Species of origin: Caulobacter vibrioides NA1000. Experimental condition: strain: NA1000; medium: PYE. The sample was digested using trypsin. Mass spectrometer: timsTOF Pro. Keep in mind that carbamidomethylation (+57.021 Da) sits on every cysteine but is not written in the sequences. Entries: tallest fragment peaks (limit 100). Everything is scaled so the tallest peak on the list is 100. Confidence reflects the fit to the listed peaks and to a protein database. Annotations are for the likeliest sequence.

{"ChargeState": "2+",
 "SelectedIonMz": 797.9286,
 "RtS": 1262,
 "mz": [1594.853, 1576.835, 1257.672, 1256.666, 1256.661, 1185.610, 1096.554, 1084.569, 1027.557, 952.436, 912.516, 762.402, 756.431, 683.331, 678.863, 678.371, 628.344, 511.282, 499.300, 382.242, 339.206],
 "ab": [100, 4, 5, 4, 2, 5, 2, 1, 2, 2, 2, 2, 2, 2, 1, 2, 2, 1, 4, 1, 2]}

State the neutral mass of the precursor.
The expression (m/z − 1.00728) × 2 evaluates to 1593.843 Da.

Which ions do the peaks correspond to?
y4 at 499.300, y5 +E at 628.344, y6 +K at 756.431, y8 +GV at 912.516, y9 +D at 1027.557, y10 +G at 1084.569, y11 +T at 1185.610, y12 +A at 1256.661, y13^2+ +V at 678.371, y15^2+ +PA at 762.402, b4 at 339.206, b6 +AT at 511.282, b8 +GD at 683.331, b12 at 1096.554, p at 1594.853

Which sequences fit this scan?
APAVATGDGVKEPLNR
Chance of being right: 99%